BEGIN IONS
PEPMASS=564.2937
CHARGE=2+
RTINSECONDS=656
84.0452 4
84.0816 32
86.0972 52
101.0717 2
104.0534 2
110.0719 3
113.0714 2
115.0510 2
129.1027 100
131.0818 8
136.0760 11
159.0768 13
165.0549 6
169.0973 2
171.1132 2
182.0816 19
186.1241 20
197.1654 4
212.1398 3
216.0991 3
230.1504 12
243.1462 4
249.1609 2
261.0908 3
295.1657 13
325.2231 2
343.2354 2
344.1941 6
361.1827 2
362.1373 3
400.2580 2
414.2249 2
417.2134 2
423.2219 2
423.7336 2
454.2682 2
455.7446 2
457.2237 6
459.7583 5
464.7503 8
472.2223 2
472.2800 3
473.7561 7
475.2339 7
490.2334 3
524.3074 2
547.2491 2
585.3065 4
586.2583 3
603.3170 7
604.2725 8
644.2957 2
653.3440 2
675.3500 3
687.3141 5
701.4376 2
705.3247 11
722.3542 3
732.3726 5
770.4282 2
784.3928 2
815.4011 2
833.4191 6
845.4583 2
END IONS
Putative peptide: TGGKMETKLY (firm, 99%)
Elemental formula: C49H82N12O16S
Calculated monoisotopic mass: 1126.5692 Da
Error: +3.2 ppm
Protein: Large ribosomal subunit protein uL13 (rplM, A0A0K2GC42)
Protein positions: 65-74
Species: Nitrospira moscoviensis
Observed mass: 1126.573 Da
Stretches of unproven order: T1-G2
What each peak is: 84.0452 is imm E-H2O | 84.0816 is imm K-NH3 | 86.0972 is imm L/I | 104.0534 is imm M | 115.0510 is internal-GG | 131.0818 is a2 | 136.0760 is imm Y | 159.0768 is b2 | 182.0816 is y1 | 186.1241 is internal-GK | 212.1398 is internal-TK-H2O | 216.0991 is b3 | 230.1504 is internal-TK | 243.1462 is internal-GGK | 261.0908 is internal-ME | 295.1657 is y2 | 325.2231 is internal-TKL-H2O | 343.2354 is internal-TKL | 344.1941 is b4 | 362.1373 is internal-MET | 417.2134 is b8++ | 457.2237 is b5-H2O | 464.7503 is b9-H2O++ | 472.2800 is internal-ETKL | 473.7561 is b9++ | 475.2339 is b5 | 490.2334 is internal-KMET | 524.3074 is y4 | 604.2725 is b6 | 687.3141 is b7-H2O | 705.3247 is b7 | 784.3928 is y6 | 833.4191 is b8

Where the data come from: Sampled organism(s): Nitrospira moscoviensis. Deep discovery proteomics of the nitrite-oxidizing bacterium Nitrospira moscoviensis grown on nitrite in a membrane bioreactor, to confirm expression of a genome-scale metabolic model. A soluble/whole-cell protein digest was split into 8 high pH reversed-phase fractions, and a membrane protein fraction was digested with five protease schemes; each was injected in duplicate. Recorded for this sample: strain: M-1; genome: NZ_CP011801.1; material: cells; medium: NOB mineral salts medium with nitrite; setting: membrane bioreactor, steady state; extract: membrane protein fraction (DDM solubilised). Cleavage enzyme: chymotrypsin. Measured on Q Exactive.